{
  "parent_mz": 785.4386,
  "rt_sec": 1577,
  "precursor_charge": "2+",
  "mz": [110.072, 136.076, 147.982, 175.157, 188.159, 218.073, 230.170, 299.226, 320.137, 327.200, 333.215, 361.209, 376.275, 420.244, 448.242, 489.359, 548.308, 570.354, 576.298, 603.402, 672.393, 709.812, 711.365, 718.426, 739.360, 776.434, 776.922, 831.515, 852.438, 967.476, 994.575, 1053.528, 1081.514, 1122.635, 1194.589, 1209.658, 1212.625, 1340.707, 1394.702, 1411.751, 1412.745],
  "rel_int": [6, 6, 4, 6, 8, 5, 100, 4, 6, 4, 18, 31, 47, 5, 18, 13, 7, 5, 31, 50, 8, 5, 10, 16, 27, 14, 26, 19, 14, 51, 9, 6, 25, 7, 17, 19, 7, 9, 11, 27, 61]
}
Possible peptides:
1) [TMT6plex]-MSQYLDNLK[TMT6plex]	near certain
Modified residues: a TMT 6/10/11-plex tag on the N-terminus and a TMT 6/10/11-plex tag on K9 | Calculated mass: 1568.8638 Da | Precursor mass error: -0.7 ppm | Matched intensity: 76% | Backbone bonds with an ion: 8 of 8 | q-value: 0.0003 | Taxon: Gallus gallus | Precursor neutral mass: 1568.863 Da | Order not fixed by the main ion series: none
Matched peaks: y(1)+ (376.28); y(2)+ (489.36); y(3)+ (603.40); y(4)+ (718.43); y(5)+ (831.52); y(6)+ (994.58); y(7)+ (1122.64); y(8)+ (1209.66); b(1)+ (361.21); b(2)+ (448.24); b(3)+ (576.30); b(4)+ (739.36); b(5)+ (852.44); b(6)+ (967.48); b(7)+ (1081.51); b(8)+ (1194.59); a(1)+ (333.22); a(2)+ (420.24); a(3)+ (548.31); a(4)+ (711.37); p-H2O++ (776.43); p-NH3++ (776.92); immonium Y (136.08); whole tag (230.17)

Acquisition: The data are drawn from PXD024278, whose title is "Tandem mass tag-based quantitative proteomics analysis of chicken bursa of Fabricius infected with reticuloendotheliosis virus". Taxon: Gallus gallus. The study examines how reticuloendotheliosis virus infection changes the proteome of the chicken bursa of Fabricius over time. Uninfected control chickens were compared with chickens 7, 14, 21 and 28 days after intraperitoneal infection, three chickens per group, using TMT labelling with all groups pooled in each multiplexed set. Protein cleavage by trypsin. Spectra from Q Exactive Plus, fragmentation method HCD.